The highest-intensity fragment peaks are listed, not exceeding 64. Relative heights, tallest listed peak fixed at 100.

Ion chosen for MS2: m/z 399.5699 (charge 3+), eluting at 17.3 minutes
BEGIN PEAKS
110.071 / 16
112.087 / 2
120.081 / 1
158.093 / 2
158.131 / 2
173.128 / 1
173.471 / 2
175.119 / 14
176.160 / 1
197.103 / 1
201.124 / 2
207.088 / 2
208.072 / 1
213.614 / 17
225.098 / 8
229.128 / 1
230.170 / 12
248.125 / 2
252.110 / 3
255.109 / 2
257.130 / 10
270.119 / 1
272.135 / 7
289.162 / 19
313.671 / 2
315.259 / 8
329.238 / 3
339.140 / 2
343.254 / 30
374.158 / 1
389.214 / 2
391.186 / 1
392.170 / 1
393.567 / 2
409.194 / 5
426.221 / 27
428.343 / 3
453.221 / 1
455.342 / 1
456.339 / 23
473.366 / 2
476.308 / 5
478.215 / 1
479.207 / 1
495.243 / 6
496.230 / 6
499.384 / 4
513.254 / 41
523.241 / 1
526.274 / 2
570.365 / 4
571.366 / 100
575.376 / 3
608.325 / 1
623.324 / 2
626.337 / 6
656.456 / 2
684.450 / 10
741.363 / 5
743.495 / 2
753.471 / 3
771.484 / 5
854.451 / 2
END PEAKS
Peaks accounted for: 110.071 immonium H, 112.087 immonium R-NH3, 158.093 y1-NH3, 173.128 int LS-CO, 175.119 y1, 197.103 int SH-CO, 201.124 int LS, 207.088 int SH-H2O, 213.614 y3^2, 225.098 int SH, 230.170 cleaved tag, 248.125 y4-H2O^2, 252.110 int HN, 257.130 y4^2, 272.135 y2-NH3, 289.162 y2, 313.671 y5^2, 315.259 a1, 339.140 int SHN, 343.254 b1, 393.567 precursor-H2O^3, 409.194 y3-NH3, 426.221 y3, 428.343 a2, 456.339 b2, 495.243 y4-H2O, 496.230 y4-NH3, 513.254 y4, 571.366 b3, 608.325 y5-H2O, 626.337 y5, 656.456 a4, 684.450 b4, 741.363 y6, 753.471 b5-H2O, 771.484 b5, 854.451 y7
Shortlist:
1. (+229.16)-LLDLSHNR (0.99)
Elemental formula: C49[13C]4H90N15[15N]O15; Monoisotopic mass: 1195.6876 Da; Precursor error: +0.2 ppm; Bonds covered: 7 of 7; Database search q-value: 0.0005; Source protein: EF-hand domain-containing protein (CHLRE_12g522300v5, A0A2K3D481); Location: 160-167; Taxon: Chlamydomonas reinhardtii; Measured neutral mass: 1195.688 Da

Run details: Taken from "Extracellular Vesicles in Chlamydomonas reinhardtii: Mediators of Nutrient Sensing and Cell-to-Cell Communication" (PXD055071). Organism(s): Chlamydomonas reinhardtii. Cells grown in TAP or nitrogen-free TAP under continuous light at 25 °C; extracellular vesicles isolated from culture medium and proteins analysed by LC-MS/MS on an Orbitrap Fusion. Recorded for this sample: material: extracellular vesicles from culture medium. Proteolysis: trypsin. Which instrument and fragmentation? Orbitrap Fusion and HCD.